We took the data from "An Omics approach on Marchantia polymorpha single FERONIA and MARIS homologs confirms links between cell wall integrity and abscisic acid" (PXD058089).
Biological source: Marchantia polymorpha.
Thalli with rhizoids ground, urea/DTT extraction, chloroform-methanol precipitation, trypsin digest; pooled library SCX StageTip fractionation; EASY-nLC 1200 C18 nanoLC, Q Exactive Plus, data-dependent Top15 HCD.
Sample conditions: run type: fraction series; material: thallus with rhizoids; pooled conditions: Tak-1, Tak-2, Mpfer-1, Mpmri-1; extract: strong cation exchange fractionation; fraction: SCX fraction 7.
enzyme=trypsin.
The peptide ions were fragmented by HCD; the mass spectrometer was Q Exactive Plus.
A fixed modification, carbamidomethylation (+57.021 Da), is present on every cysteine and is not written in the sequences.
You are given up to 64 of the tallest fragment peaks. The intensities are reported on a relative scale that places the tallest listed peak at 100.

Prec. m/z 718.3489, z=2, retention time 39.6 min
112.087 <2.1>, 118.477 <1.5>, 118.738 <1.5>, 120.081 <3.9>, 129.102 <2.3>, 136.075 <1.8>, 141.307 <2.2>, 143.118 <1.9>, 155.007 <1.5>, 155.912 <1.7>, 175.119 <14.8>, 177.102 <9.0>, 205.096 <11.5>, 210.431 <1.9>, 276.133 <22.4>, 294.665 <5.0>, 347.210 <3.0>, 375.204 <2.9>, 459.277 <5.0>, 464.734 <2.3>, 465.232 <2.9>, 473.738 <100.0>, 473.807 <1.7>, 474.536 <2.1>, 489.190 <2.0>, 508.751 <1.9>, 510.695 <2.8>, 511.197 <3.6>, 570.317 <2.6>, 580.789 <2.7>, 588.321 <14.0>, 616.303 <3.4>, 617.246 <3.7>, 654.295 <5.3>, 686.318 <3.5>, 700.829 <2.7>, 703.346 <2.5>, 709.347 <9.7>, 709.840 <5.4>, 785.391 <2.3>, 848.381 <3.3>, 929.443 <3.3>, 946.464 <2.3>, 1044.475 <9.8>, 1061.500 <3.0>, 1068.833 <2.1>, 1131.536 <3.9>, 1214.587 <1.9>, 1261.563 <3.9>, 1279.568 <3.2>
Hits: {"GFAVDGSVDEQRR": "very strong"}
Modifications: none
Calculated monoisotopic mass: 1434.6852 Da
Share of listed intensity explained: 81%
Cleavages seen: 8 of 12
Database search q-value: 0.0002
Precursor neutral mass: 1434.683 Da
Annotated peaks: imm. R-NH3 (112.087) | imm. F (120.081) | y1 (175.119) | a2 (177.102) | b2 (205.096) | b3 (276.133) | b4 (375.204) | y3 (459.277) | y8-H2O++ (464.734) | y8-NH3++ (465.232) | y8++ (473.738) | y4-H2O (570.317) | y10++ (580.789) | y4 (588.321) | y11++ (616.303) | y5-NH3 (686.318) | y5 (703.346) | precursor-H2O++ (709.347) | precursor-NH3++ (709.840) | y6-NH3 (785.391) | b9 (848.381) | y8-NH3 (929.443) | y8 (946.464) | y9-NH3 (1044.475) | y9 (1061.500) | y11-NH3 (1214.587) | b12 (1261.563)